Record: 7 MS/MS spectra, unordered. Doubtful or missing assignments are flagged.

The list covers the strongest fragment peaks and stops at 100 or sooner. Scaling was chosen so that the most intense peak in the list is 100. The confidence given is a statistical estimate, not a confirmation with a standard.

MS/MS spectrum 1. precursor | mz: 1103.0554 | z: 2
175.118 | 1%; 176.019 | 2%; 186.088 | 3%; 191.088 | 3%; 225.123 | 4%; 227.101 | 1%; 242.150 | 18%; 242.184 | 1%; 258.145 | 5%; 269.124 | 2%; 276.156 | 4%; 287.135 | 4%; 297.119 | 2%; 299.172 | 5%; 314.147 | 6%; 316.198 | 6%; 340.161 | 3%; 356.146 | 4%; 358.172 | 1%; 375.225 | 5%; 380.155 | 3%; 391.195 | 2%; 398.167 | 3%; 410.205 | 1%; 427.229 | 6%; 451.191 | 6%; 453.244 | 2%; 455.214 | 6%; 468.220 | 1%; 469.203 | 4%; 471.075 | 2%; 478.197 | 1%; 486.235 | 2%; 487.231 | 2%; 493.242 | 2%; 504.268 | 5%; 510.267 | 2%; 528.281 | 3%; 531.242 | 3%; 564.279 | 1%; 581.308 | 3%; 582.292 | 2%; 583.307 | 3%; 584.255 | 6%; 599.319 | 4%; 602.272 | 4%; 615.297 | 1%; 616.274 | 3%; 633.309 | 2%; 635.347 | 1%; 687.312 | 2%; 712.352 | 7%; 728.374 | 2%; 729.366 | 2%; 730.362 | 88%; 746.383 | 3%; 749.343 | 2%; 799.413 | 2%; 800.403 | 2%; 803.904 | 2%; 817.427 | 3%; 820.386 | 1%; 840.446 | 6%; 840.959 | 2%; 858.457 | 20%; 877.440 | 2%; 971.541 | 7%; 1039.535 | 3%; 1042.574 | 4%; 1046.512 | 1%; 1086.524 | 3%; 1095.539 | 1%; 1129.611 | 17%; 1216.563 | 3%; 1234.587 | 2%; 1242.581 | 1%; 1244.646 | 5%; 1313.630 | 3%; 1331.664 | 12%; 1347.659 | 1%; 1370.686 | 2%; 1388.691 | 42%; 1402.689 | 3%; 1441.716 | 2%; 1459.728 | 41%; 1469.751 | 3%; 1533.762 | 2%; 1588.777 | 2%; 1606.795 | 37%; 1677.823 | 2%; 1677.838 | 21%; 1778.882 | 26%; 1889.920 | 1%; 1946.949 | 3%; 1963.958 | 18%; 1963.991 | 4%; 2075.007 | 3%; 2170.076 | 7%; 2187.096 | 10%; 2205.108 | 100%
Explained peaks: 276.156 = y_2 +EK, 375.225 = y_3 +V, 504.268 = y_4 +E, 633.309 = y_5 +E, 730.362 = y_6 +P, 858.457 = y_7 +K, 971.541 = y_8 +L, 1042.574 = y_9 +A, 1129.611 = y_10 +S, 1244.646 = y_11 +D, 1331.664 = y_12 +S, 1388.691 = y_13 +G, 1459.728 = y_14 +A, 1606.795 = y_15 +F, 803.904 = y_15++, 1677.838 = y_16 +A, 1778.882 = y_17 +T, 1963.958 = y_19 +GQ, 1046.512 = y_20++ +Q, 242.150 = b_2 +LQ, 299.172 = b_3 +G, 427.229 = b_4 +Q, 528.281 = b_5 +T, 599.319 = b_6 +A, 746.383 = b_7 +F, 817.427 = b_8 +A, 1347.659 = b_14, 258.145 = y_2-H2O, 615.297 = y_5-H2O, 712.352 = y_6-H2O, 840.446 = y_7-H2O, 1370.686 = y_13-H2O, 1441.716 = y_14-H2O, 1588.777 = y_15-H2O, 1889.920 = y_18-NH3, 1946.949 = y_19-NH3, 2075.007 = y_20-NH3, 225.123 = b_2-NH3, 410.205 = b_4-NH3, 510.267 = b_5-H2O, 581.308 = b_6-H2O, 582.292 = b_6-NH3, 728.374 = b_7-H2O, 729.366 = b_7-NH3, 799.413 = b_8-H2O, 800.403 = b_8-NH3, 1216.563 = b_13-H2O, 2205.108 = parent, 186.088 = int(QG), 227.101 = int(PE), 242.184 = int(LK), 269.124 = int(GQT-H2O), 287.135 = int(GQT), 314.147 = int(QGQ), 356.146 = int(PEE), 358.172 = int(GQTA), 391.195 = int(TAFA), 455.214 = int(PEEV), 584.255 = int(PEEVE)
Likeliest peptide: LQGQTAFAGSDSALKPEEVEK (prob. 99%)

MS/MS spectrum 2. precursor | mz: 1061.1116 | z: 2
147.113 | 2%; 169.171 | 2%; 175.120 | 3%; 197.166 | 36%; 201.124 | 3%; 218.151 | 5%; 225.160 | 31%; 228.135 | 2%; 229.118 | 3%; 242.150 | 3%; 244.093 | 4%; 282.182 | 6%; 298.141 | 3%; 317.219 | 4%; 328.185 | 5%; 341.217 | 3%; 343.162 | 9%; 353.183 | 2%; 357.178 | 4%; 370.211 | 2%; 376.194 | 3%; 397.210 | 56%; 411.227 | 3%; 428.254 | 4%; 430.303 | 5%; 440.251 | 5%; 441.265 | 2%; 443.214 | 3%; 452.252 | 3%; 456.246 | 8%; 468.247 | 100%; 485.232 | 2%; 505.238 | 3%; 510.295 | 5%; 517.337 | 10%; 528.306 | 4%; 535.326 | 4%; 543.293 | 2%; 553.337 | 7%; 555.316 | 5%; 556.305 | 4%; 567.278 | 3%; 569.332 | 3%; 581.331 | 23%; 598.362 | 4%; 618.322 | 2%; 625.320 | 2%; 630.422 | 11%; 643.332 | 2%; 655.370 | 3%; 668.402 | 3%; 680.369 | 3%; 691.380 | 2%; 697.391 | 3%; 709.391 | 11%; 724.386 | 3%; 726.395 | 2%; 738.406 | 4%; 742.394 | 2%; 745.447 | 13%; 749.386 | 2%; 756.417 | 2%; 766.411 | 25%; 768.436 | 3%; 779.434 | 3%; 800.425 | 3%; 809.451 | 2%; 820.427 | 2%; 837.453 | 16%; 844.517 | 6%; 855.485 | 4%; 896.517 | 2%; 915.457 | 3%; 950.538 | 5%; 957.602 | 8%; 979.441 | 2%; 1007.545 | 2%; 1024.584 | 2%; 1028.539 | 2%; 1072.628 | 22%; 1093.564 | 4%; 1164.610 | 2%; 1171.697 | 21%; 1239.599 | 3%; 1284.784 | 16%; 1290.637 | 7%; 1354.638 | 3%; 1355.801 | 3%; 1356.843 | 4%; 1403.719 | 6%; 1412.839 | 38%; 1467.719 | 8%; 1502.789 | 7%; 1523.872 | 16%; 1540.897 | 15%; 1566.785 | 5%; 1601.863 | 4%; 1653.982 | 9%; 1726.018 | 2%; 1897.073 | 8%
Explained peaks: 147.113 = y_1 +K, 218.151 = y_2 +A, 317.219 = y_3 +V, 430.303 = y_4 +L, 517.337 = y_5 +S, 630.422 = y_6 +L, 745.447 = y_7 +D, 844.517 = y_8 +V, 957.602 = y_9 +L, 1072.628 = y_10 +D, 1171.697 = y_11 +V, 1284.784 = y_12 +L, 1412.839 = y_14 +GA, 1540.897 = y_15 +Q, 1653.982 = y_16 +L, 1897.073 = y_19 +GDA, 225.160 = b_2 +[Delta:H(2)C(2)]-VV, 282.182 = b_3 +G, 397.210 = b_4 +D, 468.247 = b_5 +A, 581.331 = b_6 +L, 709.391 = b_7 +Q, 766.411 = b_8 +G, 837.453 = b_9 +A, 950.538 = b_10 +L, 201.124 = y_2-NH3, 528.306 = y_10-NH3++, 1523.872 = y_15-NH3, 691.380 = b_7-H2O, 749.386 = b_8-NH3, 820.427 = b_9-NH3, 197.166 = a_2, 440.251 = a_5, 553.337 = a_6, 809.451 = a_9, 229.118 = int(DL), 242.150 = int(LQ), 244.093 = int(GDA), 341.217 = int(GALV), 343.162 = int(VGDA), 357.178 = int(GDAL), 370.211 = int(ALQG), 443.214 = int(DLVD)
Likeliest peptide: [Delta:H(2)C(2)]-VVGDALQGALVDLVDLSLVAK (prob. 90%)

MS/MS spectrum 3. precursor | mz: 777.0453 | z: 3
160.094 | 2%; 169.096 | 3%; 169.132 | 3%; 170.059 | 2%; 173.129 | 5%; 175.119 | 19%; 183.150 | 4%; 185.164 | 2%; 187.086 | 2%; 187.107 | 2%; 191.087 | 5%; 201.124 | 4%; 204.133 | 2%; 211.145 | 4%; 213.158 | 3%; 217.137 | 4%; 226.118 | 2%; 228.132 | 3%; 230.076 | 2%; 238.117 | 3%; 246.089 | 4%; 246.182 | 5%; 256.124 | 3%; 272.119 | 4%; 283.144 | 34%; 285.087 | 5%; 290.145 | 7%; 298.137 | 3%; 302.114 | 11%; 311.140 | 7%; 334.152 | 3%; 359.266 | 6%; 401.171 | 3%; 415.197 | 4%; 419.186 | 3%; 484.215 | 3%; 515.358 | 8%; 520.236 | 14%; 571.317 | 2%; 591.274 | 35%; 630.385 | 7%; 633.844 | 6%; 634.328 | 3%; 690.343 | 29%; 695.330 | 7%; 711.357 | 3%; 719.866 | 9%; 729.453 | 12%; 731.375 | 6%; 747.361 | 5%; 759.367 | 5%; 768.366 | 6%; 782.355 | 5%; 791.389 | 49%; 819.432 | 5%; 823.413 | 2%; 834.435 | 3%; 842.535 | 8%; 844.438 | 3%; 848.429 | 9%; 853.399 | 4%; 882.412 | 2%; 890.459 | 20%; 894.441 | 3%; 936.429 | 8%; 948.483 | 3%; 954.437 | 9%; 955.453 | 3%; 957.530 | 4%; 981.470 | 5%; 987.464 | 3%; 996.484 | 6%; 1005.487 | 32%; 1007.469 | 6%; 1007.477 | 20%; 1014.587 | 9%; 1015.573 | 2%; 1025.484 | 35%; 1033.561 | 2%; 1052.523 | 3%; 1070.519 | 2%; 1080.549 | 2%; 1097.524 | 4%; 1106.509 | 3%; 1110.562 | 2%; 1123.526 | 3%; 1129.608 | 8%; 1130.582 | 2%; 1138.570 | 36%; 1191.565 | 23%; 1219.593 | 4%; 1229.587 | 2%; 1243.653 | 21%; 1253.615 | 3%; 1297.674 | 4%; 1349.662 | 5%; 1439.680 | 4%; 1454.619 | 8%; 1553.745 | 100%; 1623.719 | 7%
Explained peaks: 175.119 = y_1 +R, 290.145 = y_2 +D, 419.186 = y_3 +E, 520.236 = y_4 +T, 591.274 = y_5 +A, 690.343 = y_6 +V, 791.389 = y_7 +T, 890.459 = y_8 +V, 1005.487 = y_9 +D, 1191.565 = y_10 +W, 246.089 = b_3 +MGG, 695.330 = b_8, 782.355 = b_9 +S, 853.399 = b_10 +A, 1025.484 = b_12 +TA, 1138.570 = b_13 +I, 1439.680 = b_15 +WD, 936.429 = b_11-H2O, 1007.469 = b_12-H2O, 173.129 = int(VT-CO), 201.124 = int(VT), 302.114 = int(WD), 415.197 = int(IWD)
Likeliest peptide: MGGAAAVHSATAIWDVTVATEDR (prob. 99%)

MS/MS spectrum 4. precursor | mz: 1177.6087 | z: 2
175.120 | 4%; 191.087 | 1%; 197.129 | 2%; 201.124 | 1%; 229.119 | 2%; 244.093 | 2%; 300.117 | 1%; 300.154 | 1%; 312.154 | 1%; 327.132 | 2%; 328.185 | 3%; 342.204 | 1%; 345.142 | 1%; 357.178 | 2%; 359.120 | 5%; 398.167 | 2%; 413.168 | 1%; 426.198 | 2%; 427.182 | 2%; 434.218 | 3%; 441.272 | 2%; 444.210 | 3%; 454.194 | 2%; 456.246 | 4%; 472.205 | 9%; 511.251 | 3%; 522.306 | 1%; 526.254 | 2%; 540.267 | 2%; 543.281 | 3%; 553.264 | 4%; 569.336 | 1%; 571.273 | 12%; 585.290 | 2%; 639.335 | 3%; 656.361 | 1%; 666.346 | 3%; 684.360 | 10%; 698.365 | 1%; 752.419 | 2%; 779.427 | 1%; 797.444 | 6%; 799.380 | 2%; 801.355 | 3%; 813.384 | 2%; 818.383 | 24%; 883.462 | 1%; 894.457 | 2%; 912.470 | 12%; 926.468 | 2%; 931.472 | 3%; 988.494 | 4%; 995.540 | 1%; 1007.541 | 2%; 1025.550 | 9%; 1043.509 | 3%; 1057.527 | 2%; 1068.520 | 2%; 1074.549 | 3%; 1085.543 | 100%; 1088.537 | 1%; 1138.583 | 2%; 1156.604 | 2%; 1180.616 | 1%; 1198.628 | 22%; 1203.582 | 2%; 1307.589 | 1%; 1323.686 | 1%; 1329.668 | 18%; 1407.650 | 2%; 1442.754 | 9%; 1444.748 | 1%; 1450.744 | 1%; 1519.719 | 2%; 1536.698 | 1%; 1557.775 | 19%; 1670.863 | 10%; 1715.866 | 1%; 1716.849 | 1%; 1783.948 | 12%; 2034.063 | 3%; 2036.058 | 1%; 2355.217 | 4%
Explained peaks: 175.120 = y_1 +R, 434.218 = y_3 +VC[Carbamidomethyl], 818.383 = y_7, 931.472 = y_8 +L, 988.494 = y_9 +G, 1085.543 = y_10 +P, 1198.628 = y_11 +L, 1329.668 = y_12 +M, 1442.754 = y_13 +L, 1557.775 = y_14 +D, 1670.863 = y_15 +L, 1783.948 = y_16 +L, 244.093 = b_3 +N[Deamidated]GA, 359.120 = b_4 +D, 472.205 = b_5 +L, 571.273 = b_6 +V, 684.360 = b_7 +L, 797.444 = b_8 +L, 912.470 = b_9 +D, 1025.550 = b_10 +L, 1156.604 = b_11 +M, 801.355 = y_7-NH3, 1068.520 = y_10-NH3, 1180.616 = y_11-H2O, 454.194 = b_5-H2O, 553.264 = b_6-H2O, 666.346 = b_7-H2O, 779.427 = b_8-H2O, 894.457 = b_9-H2O, 1007.541 = b_10-H2O, 1138.583 = b_11-H2O, 444.210 = a_5, 543.281 = a_6, 656.361 = a_7, 201.124 = int(DL-CO), 229.119 = int(DL), 300.154 = int(ADL), 328.185 = int(DLV), 342.204 = int(LLD), 357.178 = int(GADL), 441.272 = int(DLVL)
Likeliest peptide: N[Deamidated]GADLVLLDLMLPGLPGTEVC[Carbamidomethyl]R (prob. 99%)

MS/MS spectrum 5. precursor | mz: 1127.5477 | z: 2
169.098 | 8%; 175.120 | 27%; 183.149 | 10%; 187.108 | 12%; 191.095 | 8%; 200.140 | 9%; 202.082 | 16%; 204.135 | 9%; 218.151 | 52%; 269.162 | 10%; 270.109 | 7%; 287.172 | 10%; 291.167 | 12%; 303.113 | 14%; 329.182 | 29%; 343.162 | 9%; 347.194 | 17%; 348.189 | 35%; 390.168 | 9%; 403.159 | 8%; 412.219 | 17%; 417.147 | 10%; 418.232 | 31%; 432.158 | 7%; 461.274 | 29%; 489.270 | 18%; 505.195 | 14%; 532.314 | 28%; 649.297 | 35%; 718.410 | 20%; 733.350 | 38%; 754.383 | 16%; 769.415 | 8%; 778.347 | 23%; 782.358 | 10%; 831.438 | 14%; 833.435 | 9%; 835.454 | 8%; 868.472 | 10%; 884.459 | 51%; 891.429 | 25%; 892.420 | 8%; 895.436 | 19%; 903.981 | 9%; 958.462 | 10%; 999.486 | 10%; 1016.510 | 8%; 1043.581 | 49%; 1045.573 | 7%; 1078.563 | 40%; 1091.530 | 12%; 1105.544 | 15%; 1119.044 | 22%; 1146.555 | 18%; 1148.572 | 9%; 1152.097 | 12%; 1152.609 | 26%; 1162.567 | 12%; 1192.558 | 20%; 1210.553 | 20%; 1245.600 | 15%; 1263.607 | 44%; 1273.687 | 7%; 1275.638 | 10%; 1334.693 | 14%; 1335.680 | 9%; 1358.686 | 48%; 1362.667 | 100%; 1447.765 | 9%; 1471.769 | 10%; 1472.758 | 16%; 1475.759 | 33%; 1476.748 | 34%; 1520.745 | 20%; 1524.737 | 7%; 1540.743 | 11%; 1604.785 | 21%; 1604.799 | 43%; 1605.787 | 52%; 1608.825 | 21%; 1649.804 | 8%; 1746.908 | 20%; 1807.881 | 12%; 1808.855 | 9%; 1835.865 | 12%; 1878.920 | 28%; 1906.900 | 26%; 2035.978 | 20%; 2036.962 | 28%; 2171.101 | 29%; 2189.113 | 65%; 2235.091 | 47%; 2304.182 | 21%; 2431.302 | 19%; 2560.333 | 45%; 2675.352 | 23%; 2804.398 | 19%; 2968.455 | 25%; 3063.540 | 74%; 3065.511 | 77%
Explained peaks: 218.151 = y_2 +AK, 347.194 = y_3 +E, 418.232 = y_4 +A, 489.270 = y_5 +A, 649.297 = y_6 +C[Carbamidomethyl], 778.347 = y_7 +E, 891.429 = y_8 +L, 1148.572 = y_11 +SAV, 1520.745 = y_14 +PQF, 733.350 = b_7, 958.462 = b_9 +PQ, 1105.544 = b_10 +F, 1192.558 = b_11 +S, 1263.607 = b_12 +A, 1362.667 = b_13 +V, 1475.759 = b_14 +L, 1604.799 = b_15 +E, 1835.865 = b_17 +C[Carbamidomethyl]A, 1906.900 = b_18 +A, 2035.978 = b_19 +E, 200.140 = y_2-H2O, 329.182 = y_3-H2O, 1245.600 = b_12-H2O, 1447.765 = a_14, 1807.881 = a_17, 1878.920 = a_18, 303.113 = int(C[Carbamidomethyl]AA), 343.162 = int(AAEA), 432.158 = int(EC[Carbamidomethyl]AA)
Likeliest peptide: MMTGVGRPQFSAVLEC[Carbamidomethyl]AAEAK selected as M+1 (prob. 99%)

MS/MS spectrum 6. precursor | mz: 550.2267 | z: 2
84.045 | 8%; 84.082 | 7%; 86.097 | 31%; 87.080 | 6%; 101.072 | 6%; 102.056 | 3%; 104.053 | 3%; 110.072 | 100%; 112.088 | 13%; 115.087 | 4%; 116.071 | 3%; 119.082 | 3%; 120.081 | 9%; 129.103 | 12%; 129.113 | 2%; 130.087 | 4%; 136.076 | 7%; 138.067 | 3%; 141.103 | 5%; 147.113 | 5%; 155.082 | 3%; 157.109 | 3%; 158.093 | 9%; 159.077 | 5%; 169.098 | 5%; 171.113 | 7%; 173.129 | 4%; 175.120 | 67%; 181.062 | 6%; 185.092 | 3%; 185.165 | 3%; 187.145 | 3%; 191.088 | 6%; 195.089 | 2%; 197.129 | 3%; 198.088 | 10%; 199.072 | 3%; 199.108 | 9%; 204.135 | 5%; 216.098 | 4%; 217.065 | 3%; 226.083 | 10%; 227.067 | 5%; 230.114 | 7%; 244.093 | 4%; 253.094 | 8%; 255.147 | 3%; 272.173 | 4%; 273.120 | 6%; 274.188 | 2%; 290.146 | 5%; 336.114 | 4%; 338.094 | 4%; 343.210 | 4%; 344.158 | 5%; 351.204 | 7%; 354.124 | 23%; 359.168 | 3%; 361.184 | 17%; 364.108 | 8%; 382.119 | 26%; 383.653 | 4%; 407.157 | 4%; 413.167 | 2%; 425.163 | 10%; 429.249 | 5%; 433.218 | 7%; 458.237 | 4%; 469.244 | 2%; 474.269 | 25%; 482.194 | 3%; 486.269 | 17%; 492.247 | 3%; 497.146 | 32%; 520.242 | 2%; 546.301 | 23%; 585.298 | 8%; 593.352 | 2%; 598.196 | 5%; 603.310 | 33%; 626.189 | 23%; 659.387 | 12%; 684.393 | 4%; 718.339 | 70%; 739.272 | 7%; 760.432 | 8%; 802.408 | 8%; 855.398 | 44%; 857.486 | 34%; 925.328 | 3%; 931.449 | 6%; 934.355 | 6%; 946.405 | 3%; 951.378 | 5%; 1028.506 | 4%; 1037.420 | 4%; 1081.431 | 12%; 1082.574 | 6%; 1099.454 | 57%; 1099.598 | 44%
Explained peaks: 175.120 = y_1 +R, 290.146 = y_2 +D, 361.184 = y_3 +A, 474.269 = y_4 +L, 603.310 = y_5 +E, 718.339 = y_6 +D, 855.398 = y_7 +H, 382.119 = b_3 +C[Pyro-carbamidomethyl]TH, 497.146 = b_4 +D, 626.189 = b_5 +E, 739.272 = b_6 +L, 157.109 = y_1-H2O, 158.093 = y_1-NH3, 273.120 = y_2-NH3, 344.158 = y_3-NH3, 585.298 = y_5-H2O, 364.108 = b_3-H2O, 217.065 = a_2, 354.124 = a_3, 598.196 = a_5, 1099.454 = parent, 253.094 = int(HD), 84.045 = imm E-H2O, 86.097 = imm L/I, 102.056 = imm E, 110.072 = imm H, 112.088 = imm R-NH3, 129.113 = imm R
Likeliest peptide: C[Pyro-carbamidomethyl]THDELADR (prob. 75%); anything else (prob. 25%)

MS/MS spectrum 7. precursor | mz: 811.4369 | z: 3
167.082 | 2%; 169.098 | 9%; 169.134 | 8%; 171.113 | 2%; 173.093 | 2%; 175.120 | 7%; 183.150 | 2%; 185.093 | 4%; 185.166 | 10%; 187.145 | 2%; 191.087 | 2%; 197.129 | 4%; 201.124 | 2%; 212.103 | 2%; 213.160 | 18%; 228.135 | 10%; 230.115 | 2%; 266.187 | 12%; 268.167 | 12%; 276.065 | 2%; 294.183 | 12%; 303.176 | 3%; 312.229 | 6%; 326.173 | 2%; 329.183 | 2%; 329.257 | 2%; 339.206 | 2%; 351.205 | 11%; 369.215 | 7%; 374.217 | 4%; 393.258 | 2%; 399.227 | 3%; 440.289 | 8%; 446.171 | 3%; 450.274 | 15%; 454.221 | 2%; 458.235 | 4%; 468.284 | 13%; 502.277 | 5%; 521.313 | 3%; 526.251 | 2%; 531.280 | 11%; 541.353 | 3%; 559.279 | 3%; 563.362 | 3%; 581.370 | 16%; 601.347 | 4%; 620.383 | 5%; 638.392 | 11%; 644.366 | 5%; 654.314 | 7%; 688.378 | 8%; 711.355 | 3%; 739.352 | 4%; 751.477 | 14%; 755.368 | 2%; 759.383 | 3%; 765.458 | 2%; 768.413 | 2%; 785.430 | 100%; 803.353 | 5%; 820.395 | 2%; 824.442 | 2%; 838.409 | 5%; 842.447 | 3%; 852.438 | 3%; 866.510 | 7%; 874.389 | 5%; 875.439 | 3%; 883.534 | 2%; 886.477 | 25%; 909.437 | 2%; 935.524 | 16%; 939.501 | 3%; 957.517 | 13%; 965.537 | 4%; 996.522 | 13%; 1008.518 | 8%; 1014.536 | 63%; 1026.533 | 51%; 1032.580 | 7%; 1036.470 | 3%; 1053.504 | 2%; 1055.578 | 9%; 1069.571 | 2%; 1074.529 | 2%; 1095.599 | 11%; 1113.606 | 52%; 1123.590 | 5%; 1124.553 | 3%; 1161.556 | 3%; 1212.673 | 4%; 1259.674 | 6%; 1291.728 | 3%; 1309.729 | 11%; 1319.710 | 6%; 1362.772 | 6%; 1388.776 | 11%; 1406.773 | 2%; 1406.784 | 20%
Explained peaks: 175.120 = y_1 +R, 303.176 = y_3 +GA, 374.217 = y_4 +A, 502.277 = y_5 +Q, 601.347 = y_6 +V, 688.378 = y_7 +S, 785.430 = y_8 +P, 886.477 = y_9 +T, 957.517 = y_10 +A, 1014.536 = y_11 +G, 1113.606 = y_12 +V, 1212.673 = y_13 +V, 1309.729 = y_14 +P, 1406.773 = y_15 +P, 169.098 = b_2 +PA, 268.167 = b_3 +V, 369.215 = b_4 +T, 468.284 = b_5 +V, 581.370 = b_6 +L, 638.392 = b_7 +G, 751.477 = b_8 +I, 866.510 = b_9 +D, 1026.533 = b_10 +C[Carbamidomethyl], 1123.590 = b_11 +P, 1319.710 = b_13 +PV, 939.501 = y_10-H2O, 996.522 = y_11-H2O, 1095.599 = y_12-H2O, 1291.728 = y_14-H2O, 1388.776 = y_15-H2O, 351.205 = b_4-H2O, 450.274 = b_5-H2O, 563.362 = b_6-H2O, 620.383 = b_7-H2O, 1008.518 = b_10-H2O, 440.289 = a_5, 167.082 = int(PS-H2O), 169.134 = int(PV-CO), 171.113 = int(AV), 173.093 = int(AT), 185.093 = int(PS), 185.166 = int(VL-CO), 197.129 = int(PV), 201.124 = int(VT), 212.103 = int(GAT-H2O), 213.160 = int(VL), 228.135 = int(VQ), 230.115 = int(GAT), 276.065 = int(DC[Carbamidomethyl]), 294.183 = int(PPV), 329.183 = int(VGAT), 399.227 = int(LGID), 446.171 = int(GIDC[Carbamidomethyl]), 521.313 = int(PPVVGA)
Likeliest peptide: PAVTVLGIDC[Carbamidomethyl]PPVVGATPSVQAGAR (prob. 99%)

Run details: The sample originates from Streptomyces rimosus subsp. rimosus. Digestion enzyme: trypsin. Instrument for these spectra: Q Exactive HF. Where isotope peaks gave a fragment's charge, it was converted to its singly charged m/z.